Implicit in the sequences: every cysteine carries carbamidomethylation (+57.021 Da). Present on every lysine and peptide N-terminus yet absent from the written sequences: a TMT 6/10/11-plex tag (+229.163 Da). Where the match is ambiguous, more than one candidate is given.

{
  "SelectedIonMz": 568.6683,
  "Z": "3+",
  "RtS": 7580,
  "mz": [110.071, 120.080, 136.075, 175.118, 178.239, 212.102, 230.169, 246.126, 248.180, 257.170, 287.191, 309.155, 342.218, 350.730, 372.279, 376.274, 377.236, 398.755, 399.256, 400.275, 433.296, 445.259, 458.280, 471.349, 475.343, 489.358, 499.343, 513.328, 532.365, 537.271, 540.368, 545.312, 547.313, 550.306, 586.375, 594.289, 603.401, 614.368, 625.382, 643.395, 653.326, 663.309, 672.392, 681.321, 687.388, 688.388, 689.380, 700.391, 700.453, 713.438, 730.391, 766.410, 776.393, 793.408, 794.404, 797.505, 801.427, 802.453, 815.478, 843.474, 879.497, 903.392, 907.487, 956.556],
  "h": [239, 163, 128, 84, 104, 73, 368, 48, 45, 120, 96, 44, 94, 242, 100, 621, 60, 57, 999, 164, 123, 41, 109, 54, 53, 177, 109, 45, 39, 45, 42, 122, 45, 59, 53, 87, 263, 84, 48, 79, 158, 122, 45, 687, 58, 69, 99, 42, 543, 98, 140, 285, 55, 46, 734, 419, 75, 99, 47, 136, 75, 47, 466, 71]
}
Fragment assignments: 376.27 y1 +K, 489.36 y2 +I, 603.40 y3 +N, 700.45 y4 +P, 350.73 y4 2+, 797.51 y5 +P, 399.26 y5 2+, 377.24 b1 +F, 537.27 b2 +C, 594.29 b3 +G, 681.32 b4 +S, 794.40 b5 +I, 907.49 b6 +L, 471.35 y2-H2O, 586.38 y3-NH3, 342.22 y4-NH3 2+, 663.31 b4-H2O, 776.39 b5-H2O, 653.33 a4, 766.41 a5, 879.50 a6, 212.10 int(PN), 309.16 int(PPN), 120.08 imm. F, 230.17 whole tag
Interpretation: FCGSILPPNIK (99%)
Modifications: only the fixed ones | Precursor error: -0.9 ppm | Intensity explained: 68% | Cleavages seen: 10 of 10 | From protein: Cubilin (CUBN, A0ABI7YTC7) | Protein positions: 3109-3119 | Species: Felis catus | Measured neutral mass: 1702.983 Da | Order not fixed by the main ion series: none

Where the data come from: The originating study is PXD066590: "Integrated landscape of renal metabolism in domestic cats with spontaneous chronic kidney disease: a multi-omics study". The sample was prepared from Felis catus. Recorded for this sample: material: kidney cortex. Peptides were generated by digestion with trypsin. Run on Orbitrap Fusion Lumos.